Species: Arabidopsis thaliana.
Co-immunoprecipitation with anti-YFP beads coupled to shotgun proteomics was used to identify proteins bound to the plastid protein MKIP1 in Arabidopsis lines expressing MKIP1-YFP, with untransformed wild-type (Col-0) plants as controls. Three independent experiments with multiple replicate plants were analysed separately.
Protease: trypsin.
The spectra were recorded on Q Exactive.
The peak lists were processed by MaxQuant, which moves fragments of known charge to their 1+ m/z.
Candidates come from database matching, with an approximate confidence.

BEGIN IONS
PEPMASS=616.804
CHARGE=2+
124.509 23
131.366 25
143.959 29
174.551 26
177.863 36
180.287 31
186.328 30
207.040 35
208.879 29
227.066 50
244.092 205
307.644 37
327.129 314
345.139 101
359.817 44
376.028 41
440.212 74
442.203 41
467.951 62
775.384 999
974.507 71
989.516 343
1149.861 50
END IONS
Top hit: DQTLPSESVEK (90%)
Chemical formula: C51H85N13O22 | Monoisotopic mass: 1231.5932 Da | Backbone bonds with an ion: 3 of 10 | Stretches of unproven order: D1-Q2, P5-K11
Peak annotations: 227.066 -> b2-NH3, 244.092 -> b2, 327.129 -> b3-H2O, 345.139 -> b3, 440.212 -> b4-H2O, 775.384 -> y7, 989.516 -> y9